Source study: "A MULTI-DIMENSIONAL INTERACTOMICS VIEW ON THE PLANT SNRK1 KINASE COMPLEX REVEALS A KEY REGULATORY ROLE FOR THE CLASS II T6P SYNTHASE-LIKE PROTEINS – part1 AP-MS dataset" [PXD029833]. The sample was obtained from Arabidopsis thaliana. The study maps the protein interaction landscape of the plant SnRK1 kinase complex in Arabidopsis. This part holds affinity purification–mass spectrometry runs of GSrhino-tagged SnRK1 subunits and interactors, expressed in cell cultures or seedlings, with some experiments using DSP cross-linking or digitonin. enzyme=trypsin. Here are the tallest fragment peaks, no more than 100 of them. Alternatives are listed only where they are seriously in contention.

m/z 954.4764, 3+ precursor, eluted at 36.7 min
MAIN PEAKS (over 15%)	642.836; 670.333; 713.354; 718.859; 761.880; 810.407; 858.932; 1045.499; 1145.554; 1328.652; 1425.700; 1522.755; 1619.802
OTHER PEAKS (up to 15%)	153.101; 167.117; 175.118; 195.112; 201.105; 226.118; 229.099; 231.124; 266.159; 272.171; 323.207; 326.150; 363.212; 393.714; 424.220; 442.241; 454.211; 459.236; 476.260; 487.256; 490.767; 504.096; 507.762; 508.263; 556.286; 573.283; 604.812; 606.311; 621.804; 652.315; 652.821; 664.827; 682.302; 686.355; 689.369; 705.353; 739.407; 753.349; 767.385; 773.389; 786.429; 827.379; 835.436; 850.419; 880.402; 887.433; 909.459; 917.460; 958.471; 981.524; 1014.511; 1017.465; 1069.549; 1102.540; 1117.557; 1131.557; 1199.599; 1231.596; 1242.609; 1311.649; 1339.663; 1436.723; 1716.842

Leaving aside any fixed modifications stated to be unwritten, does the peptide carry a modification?
None to report.

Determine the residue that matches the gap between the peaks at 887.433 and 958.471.
The spacing comes out at 71.038. That corresponds to alanine (A), residue mass 71.037.

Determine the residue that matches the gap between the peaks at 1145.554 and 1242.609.
The observed gap, 97.055, agrees with the residue mass of proline (P), 97.053.

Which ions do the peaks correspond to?
y1 = 175.118, y2 = 272.171, y4 = 487.256, y6 = 686.355, y7 = 773.389, y8 = 887.433, y9 = 958.471, y10 = 1045.499, y12 = 1231.596, y13 = 1328.652, y13²⁺ = 664.827, y14 = 1425.700, y14²⁺ = 713.354, y15 = 1522.755, y15²⁺ = 761.880, y16 = 1619.802, y16²⁺ = 810.407, y17 = 1716.842, y17²⁺ = 858.932, b2 = 266.159, b3 = 363.212, b6 = 689.369, b7 = 786.429, b7²⁺ = 393.714, b8 = 917.460, b8²⁺ = 459.236, b9 = 1014.511, b9²⁺ = 507.762, b10 = 1145.554, b10²⁺ = 573.283, b11 = 1242.609, b11²⁺ = 621.804, b12 = 1339.663, b12²⁺ = 670.333, b13 = 1436.723, b13²⁺ = 718.859, b14²⁺ = 767.385, b16-H2O²⁺ = 850.419, a10 = 1117.557, internal-PP-CO = 167.117, internal-PP = 195.112, internal-PM-CO = 201.105, internal-PQ = 226.118, internal-PM = 229.099, internal-PMP = 326.150, internal-PTPQ = 424.220, internal-PQPM = 454.211, internal-PQPMPM = 682.302

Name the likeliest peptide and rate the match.
KHPTPQPMPMPPPPPSVSANSAQSQPR
Match probability: 0.99

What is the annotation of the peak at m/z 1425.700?
m/z 1425.700 is due to y14, that is, the last 14 residues (PPSVSANSAQSQPR), charge 1+.

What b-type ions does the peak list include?
b2, b3, b6, b7, b8, b9, b10, b11, b12, b13 and b14.

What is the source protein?
ESP1 (AXX17_At1g68120, A0A178W8Y4), residues 124 to 150; number of other genes with the same peptide: 3.